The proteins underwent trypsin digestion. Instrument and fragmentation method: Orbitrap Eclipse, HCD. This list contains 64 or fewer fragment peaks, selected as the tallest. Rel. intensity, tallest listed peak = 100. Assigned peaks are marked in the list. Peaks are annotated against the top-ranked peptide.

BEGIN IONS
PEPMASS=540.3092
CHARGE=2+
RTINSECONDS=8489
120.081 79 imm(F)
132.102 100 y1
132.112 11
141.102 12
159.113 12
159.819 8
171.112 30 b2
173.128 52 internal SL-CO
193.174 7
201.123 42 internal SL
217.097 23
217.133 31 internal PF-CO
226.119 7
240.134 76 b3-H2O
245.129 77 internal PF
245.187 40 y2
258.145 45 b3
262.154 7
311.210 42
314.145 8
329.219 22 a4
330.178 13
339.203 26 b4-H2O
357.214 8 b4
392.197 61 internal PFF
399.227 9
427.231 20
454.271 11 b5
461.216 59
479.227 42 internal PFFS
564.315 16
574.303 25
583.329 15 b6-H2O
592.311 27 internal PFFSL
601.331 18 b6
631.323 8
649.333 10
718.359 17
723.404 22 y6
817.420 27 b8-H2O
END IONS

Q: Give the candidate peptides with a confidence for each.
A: LGSVPFFSLL
Conf.: 99%